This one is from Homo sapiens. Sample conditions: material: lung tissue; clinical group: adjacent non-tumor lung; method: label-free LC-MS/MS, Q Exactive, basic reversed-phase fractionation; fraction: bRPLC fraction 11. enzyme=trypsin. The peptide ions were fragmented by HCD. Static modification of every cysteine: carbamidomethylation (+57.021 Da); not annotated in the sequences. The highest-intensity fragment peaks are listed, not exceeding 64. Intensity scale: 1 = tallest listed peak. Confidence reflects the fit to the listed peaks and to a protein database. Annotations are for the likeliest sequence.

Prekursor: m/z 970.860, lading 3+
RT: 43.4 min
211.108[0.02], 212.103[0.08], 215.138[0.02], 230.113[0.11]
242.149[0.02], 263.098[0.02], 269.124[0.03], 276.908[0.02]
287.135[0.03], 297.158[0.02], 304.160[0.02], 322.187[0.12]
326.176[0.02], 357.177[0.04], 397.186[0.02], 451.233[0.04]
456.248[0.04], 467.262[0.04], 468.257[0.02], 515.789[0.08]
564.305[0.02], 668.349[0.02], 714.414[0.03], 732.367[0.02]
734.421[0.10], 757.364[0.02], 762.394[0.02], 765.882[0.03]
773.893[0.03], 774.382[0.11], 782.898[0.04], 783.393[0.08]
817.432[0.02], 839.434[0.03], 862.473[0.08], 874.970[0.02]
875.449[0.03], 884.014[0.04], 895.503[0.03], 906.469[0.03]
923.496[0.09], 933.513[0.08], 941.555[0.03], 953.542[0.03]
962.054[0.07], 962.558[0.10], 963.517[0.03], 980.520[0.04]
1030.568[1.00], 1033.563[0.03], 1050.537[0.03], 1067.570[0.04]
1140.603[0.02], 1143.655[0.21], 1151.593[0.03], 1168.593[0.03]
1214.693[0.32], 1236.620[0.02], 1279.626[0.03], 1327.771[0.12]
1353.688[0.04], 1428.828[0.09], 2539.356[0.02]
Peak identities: y2 +FR (322.187) | y3 +E (451.233) | y4 +I (564.305) | y6 +GL (734.421) | y7 +Q (862.473) | y8 +A (933.513) | y8(2+) (467.262) | y9 +P (1030.568) | y9(2+) (515.789) | y10 +L (1143.655) | y11 +A (1214.693) | y12 +I (1327.771) | y13 +T (1428.828) | b2 +QT (230.113) | b9 (923.496) | b10 +G (980.520) | b11 +S (1067.570) | b12 +T (1168.593) | b14 +QG (1353.688) | b2-H2O (212.103) | b9-NH3 (906.469) | b10-NH3 (963.517) | b11-NH3 (1050.537) | b12-NH3 (1151.593) | b13-NH3 (1279.626) | b14-H2O(2+) (668.349) | b15-H2O(2+) (732.367) | b16-H2O(2+) (782.898) | b16-NH3(2+) (783.393) | b17-H2O(2+) (839.434) | b18-H2O(2+) (874.970) | b18-NH3(2+) (875.449) | int. TI (215.138) | int. TQG-H2O (269.124) | int. TQG (287.135) | int. PAQ (297.158)
Sequence: QTVNRGPGLGSTQGQTIALPAQGLIEFR picked at isotope +1 [probable, 90%]
Modified residues: none
Molecular formula: C126H209N39O40
Monoisotopic mass: 2908.5519 Da
Share of listed intensity explained: 78%
Protein: Transcriptional activator protein Pur-alpha (PURA, Q00577)
Order not shown by the fragments: Q1-T2, V3-L9, Q13-G14, G23-L24, F27-R28